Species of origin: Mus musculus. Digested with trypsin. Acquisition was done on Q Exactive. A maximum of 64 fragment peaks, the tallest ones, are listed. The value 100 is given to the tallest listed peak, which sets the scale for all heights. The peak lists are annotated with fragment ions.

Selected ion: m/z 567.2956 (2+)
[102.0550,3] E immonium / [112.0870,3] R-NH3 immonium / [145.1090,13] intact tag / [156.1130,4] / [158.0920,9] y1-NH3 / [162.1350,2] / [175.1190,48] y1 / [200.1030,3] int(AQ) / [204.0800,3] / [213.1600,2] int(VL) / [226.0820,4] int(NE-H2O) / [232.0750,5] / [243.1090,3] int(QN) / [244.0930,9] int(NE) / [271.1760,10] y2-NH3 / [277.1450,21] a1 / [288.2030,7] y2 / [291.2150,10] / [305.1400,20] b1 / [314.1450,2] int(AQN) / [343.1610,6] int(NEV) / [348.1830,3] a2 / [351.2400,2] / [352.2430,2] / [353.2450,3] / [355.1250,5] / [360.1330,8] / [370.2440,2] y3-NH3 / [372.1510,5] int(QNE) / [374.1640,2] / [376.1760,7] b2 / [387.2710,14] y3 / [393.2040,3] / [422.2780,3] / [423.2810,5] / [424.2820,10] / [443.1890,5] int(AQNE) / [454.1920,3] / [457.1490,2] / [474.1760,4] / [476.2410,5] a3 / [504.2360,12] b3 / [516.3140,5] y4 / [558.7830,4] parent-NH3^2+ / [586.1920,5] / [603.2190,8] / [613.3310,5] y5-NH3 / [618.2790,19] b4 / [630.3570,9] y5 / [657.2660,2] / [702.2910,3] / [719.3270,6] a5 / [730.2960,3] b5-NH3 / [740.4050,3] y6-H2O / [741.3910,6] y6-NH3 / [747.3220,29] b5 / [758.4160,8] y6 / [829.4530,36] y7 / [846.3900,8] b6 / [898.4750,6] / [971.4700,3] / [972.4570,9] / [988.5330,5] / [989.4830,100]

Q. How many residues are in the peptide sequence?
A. A total of 8 residues.

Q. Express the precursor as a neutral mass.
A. Neutral mass: 1132.577 Da; formula: (m/z − 1.00728) × 2.

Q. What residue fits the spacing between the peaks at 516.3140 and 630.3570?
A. Here the gap is 114.0430, a match for asparagine (N) with its residue mass of 114.0429.

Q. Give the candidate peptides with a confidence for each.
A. (+144.10)-C(+57.02)AQNEVLR
How sure: almost certain, 99%

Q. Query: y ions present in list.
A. y1, y2, y3, y4, y5, y6 and y7.

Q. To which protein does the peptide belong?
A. Coiled-coil domain-containing protein 136 (Ccdc136, Q3TVA9), residues 345 to 352.

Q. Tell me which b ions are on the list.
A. b1, b2, b3, b4, b5 and b6.

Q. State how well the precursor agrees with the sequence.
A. Computed m/z 567.2963, giving -1.3 ppm error.